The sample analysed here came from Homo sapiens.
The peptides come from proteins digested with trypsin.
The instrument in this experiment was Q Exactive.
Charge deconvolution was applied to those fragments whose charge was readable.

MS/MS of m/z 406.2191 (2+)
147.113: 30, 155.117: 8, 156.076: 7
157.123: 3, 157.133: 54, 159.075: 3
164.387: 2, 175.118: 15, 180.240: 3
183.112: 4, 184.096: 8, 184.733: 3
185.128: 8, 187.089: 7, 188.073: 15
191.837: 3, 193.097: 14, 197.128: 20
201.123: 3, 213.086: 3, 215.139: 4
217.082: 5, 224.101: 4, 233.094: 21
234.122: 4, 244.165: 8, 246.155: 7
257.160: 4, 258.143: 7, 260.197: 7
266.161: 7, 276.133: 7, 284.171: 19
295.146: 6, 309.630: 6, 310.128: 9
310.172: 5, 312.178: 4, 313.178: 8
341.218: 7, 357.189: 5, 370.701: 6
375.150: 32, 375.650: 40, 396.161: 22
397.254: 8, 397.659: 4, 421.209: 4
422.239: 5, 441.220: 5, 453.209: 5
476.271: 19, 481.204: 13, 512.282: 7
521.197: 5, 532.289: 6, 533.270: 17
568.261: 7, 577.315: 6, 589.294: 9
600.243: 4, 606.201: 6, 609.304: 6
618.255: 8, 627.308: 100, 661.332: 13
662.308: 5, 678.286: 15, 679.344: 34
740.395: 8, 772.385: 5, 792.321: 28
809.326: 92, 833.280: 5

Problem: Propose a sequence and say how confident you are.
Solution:
* ALDDLHK, probability 99%

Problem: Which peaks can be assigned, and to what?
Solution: y1 (147.113), y2 (284.171), y3 (397.254), y4 (512.282), y5 (627.308), y6 (740.395), y6(2+) (370.701), b2 (185.128), y2-H2O (266.161), y5-H2O (609.304), a2 (157.133), int. DDLH (481.204)

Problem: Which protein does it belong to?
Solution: Transcription factor JunB (JUNB, P17275), residues 142 to 148.